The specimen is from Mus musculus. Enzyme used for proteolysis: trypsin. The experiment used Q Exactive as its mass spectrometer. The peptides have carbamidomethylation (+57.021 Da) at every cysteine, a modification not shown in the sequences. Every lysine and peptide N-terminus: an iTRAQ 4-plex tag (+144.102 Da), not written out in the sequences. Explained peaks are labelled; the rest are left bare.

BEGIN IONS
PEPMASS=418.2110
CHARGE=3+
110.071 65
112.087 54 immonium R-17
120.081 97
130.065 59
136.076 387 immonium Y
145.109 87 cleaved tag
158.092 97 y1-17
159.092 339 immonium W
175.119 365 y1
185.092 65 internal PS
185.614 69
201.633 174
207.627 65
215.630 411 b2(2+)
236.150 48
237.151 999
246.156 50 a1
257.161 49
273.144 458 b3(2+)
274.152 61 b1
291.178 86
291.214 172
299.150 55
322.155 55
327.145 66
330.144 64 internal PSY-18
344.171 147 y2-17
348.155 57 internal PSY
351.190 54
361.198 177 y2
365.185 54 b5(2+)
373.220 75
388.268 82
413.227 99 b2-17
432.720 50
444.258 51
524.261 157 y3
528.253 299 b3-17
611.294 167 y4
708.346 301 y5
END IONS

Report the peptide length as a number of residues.
The peptide has 8 residues.

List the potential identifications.
ERDPSYWR [99%]

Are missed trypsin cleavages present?
n = 1; after R2.

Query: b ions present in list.
b1, b2, b3 and b5.